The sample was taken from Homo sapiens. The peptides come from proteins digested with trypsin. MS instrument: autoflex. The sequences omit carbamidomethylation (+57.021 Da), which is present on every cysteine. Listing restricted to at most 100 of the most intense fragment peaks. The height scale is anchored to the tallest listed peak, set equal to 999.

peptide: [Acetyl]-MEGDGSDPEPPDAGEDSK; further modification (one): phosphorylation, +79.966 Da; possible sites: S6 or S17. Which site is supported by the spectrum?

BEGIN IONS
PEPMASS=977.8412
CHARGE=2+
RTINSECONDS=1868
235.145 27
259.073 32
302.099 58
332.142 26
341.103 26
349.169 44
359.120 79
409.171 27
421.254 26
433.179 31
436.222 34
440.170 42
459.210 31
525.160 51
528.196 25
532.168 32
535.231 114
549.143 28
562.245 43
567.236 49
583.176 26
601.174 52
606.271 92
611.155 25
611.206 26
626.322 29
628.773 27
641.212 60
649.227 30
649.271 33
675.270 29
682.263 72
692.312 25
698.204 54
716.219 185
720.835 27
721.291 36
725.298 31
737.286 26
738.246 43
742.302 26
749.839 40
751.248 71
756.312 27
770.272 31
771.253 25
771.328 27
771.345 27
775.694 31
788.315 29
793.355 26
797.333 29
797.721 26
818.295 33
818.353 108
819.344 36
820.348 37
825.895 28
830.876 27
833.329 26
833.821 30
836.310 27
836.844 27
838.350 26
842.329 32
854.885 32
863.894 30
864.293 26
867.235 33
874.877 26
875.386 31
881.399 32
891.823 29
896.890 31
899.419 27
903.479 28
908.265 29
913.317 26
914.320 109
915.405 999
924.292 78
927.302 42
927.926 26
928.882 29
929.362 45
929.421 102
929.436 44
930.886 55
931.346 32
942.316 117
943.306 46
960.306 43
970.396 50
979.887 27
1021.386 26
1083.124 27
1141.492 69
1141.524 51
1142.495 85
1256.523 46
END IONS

Ion evidence (y5 at 535.231, y8 at 818.353 and y9 at 915.405) fits S6, not S17. So it is S6: [Acetyl]-MEGDGS[Phospho]DPEPPDAGEDSK.

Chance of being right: 99%
Annotation: 302.099 int. EGD, 332.142 y3-17, 349.169 y3, 359.120 int. EGDG, 532.168 b5, 535.231 y5, 562.245 y11-18^2, 567.236 int. PPDAGE, 606.271 y6, 628.773 y12^2, 716.219 b7-98, 721.291 y7, 818.295 y16-17^2, 818.353 y8, 842.329 y17-98^2, 915.405 y9, 942.316 b9-98, 1141.492 y11, 1142.495 y11 13C, 1256.523 y12